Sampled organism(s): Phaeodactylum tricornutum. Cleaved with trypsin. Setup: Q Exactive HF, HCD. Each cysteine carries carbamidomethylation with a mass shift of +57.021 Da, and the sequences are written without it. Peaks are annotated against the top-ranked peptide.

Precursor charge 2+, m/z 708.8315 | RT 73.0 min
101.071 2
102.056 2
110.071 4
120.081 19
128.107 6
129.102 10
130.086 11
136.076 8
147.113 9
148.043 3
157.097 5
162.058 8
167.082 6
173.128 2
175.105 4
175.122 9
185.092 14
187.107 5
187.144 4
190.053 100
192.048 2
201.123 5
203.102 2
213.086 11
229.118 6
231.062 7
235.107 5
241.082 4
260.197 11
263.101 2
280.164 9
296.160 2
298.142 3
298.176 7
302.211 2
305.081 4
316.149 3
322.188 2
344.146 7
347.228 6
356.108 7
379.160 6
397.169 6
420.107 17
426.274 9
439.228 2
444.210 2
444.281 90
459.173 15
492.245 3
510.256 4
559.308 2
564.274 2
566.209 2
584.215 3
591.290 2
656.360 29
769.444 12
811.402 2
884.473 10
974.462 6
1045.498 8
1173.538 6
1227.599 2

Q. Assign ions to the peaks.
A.
| m/z | ion |
|---|---|
| 147.113 | y1+ +K |
| 260.197 | y2+ +L |
| 347.228 | y3+ +S |
| 444.281 | y4+ +P |
| 559.308 | y5+ +D |
| 656.360 | y6+ +P |
| 769.444 | y7+ +L |
| 884.473 | y8+ +D |
| 1227.599 | y11+ +DDL |
| 190.053 | b1+ +[Acetyl]-M[Oxidation] |
| 305.081 | b2+ +D |
| 420.107 | b3+ +D |
| 129.102 | y1-H2O+ |
| 130.086 | y1-NH3+ |
| 426.274 | y4-H2O+ |
| 241.082 | b2-CH4SO+ |
| 356.108 | b3-CH4SO+ |
| 584.215 | b5-CH4SO+ |
| 162.058 | a1+ |
| 157.097 | int PS-CO |
| 167.082 | int PS-H2O |
| 173.128 | int SL-CO |
| 185.092 | int PS |
| 201.123 | int SL |
| 213.086 | int PD |
| 229.118 | int DL |
| 231.062 | int DD |
| 280.164 | int PSL-H2O |
| 298.176 | int PSL |
| 344.146 | int DDL |
| 397.169 | int PDPS |
| 459.173 | int DDLD |
| 510.256 | int PDPSL |

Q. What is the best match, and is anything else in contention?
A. [Acetyl]-M[Oxidation]DDLDLPDPSLK
Assignment confidence: near certain

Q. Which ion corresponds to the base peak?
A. Ion b1+ is the peak at m/z 190.053: the first residue (M), charge 1+.